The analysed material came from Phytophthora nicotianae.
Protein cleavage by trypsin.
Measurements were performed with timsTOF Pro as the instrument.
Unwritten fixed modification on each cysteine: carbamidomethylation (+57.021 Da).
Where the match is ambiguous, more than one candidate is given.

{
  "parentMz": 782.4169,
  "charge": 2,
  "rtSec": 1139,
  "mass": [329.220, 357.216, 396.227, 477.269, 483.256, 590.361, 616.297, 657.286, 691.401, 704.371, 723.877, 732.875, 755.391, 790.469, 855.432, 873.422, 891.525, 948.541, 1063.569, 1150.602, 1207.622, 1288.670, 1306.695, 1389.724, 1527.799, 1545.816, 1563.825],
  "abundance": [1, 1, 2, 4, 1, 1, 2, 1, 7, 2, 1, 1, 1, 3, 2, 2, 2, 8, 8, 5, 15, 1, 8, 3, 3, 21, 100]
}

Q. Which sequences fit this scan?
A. VGTVGSDGTVTLSTAAK, confident

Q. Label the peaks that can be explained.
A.
m/z 329.220: a4
m/z 357.216: b4
m/z 396.227: b5-H2O
m/z 477.269: y5
m/z 483.256: b6-H2O
m/z 590.361: y6
m/z 616.297: b7
m/z 691.401: y7
m/z 704.371: y15++
m/z 723.877: y16-H2O++
m/z 732.875: y16++
m/z 790.469: y8
m/z 855.432: b10-H2O
m/z 873.422: b10
m/z 891.525: y9
m/z 948.541: y10
m/z 1063.569: y11
m/z 1150.602: y12
m/z 1207.622: y13
m/z 1288.670: y14-H2O
m/z 1306.695: y14
m/z 1389.724: y15-H2O
m/z 1563.825: prec

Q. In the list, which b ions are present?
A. b4, b7 and b10.

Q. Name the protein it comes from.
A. Uncharacterized protein (AM587_10008044, A0A0W8BV22), residues 257 to 273 (shared; other genes: 4).

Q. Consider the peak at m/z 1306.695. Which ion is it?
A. The ion observed at m/z 1306.695 is y14. It represents the last 14 residues (VGSDGTVTLSTAAK), charge 1+.

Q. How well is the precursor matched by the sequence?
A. The calculated m/z equals 782.4149; accordingly, the error equals +2.6 ppm.